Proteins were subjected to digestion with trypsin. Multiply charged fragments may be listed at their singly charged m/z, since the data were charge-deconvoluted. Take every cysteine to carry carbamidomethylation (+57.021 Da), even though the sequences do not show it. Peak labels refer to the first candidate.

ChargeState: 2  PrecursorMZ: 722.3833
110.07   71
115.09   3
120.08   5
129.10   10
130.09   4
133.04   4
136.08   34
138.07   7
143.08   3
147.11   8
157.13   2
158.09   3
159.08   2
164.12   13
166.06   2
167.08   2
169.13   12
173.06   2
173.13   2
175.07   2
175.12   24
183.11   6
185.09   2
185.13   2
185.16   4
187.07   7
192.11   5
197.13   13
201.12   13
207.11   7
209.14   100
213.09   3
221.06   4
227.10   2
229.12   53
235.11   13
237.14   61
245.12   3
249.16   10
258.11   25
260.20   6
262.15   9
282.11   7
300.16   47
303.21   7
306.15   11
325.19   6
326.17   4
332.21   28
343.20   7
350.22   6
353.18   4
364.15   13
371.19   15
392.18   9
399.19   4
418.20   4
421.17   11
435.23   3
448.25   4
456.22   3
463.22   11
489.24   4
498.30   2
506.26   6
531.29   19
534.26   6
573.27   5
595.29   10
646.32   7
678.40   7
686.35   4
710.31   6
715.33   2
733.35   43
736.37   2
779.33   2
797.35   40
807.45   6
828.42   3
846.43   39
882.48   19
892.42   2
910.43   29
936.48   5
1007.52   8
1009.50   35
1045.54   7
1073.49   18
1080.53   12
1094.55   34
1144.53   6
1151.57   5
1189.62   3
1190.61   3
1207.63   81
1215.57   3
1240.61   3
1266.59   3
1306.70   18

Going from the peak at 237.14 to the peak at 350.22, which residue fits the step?
The two peaks differ by 113.08; this matches leucine or isoleucine (L/I), residue mass 113.08.

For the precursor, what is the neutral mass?
1442.752 Da [(m/z − 1.00728) × 2].

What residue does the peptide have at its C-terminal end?
Arginine, symbol R.

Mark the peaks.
{"110.07": "imm(H)", "136.08": "imm(Y)", "158.09": "y1-NH3", "175.12": "y1", "209.14": "a2", "237.14": "b2", "332.21": "b3-H2O", "350.22": "b3", "456.22": "b8-H2O(2+)", "498.30": "y4-NH3", "678.40": "y5", "936.48": "y7", "1007.52": "y8", "1094.55": "y9", "1189.62": "y10-H2O", "1190.61": "y10-NH3", "1207.63": "y10", "1306.70": "y11"}

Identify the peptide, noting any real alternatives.
HVISAEEYNLIR
Estimated confidence: 99%
Also possible: nothing close

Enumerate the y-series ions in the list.
y1, y5, y7, y8, y9, y10 and y11.